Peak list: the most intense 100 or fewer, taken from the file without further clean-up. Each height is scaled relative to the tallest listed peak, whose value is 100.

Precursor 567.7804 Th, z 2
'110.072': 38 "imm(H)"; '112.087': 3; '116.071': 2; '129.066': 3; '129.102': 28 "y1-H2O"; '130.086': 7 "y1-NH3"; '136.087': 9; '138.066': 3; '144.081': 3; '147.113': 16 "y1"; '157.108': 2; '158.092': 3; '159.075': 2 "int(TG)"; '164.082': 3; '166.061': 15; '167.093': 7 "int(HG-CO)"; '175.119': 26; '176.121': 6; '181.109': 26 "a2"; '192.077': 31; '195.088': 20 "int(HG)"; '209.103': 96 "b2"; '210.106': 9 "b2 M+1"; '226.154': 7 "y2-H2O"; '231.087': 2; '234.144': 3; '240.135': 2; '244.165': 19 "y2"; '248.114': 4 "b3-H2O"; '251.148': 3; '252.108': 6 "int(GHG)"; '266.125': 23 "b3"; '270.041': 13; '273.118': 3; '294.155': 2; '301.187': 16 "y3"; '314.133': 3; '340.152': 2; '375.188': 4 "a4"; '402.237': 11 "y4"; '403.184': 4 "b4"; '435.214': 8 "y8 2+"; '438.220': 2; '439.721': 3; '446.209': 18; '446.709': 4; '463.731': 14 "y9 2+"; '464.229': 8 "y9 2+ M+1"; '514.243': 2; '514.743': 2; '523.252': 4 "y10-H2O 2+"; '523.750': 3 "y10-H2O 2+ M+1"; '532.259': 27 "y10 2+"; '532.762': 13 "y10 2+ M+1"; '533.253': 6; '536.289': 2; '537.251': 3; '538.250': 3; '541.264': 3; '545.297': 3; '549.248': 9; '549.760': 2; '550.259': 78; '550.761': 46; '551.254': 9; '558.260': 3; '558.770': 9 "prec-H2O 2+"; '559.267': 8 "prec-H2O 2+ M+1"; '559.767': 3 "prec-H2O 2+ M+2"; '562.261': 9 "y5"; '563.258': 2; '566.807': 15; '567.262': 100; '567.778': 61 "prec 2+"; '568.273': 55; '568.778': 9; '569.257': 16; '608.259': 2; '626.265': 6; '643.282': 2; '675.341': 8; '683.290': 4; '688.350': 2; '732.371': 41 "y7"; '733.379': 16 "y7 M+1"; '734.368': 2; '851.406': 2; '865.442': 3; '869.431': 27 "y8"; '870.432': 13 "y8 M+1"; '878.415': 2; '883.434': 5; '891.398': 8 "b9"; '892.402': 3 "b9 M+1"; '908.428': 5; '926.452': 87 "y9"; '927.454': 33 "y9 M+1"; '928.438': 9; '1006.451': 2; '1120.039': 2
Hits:
1. AHGHGLC[Carbamidomethyl]TGPK - very likely, 90%
2. AHGHGIC[Carbamidomethyl]TGPK - long shot, 5%
The sequence fits with Ile and with Leu.
Modifications: carbamidomethylation on C7
Precursor mass error: +5.5 ppm
Matched intensity: 55%
Bonds covered: 9 of 10
Precursor neutral mass: 1133.546 Da

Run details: Origin (species): Homo sapiens. Conditions of this sample: material: cell line; strain: KURAMOCHI. The digesting enzyme was trypsin. Peptides were fragmented with HCD.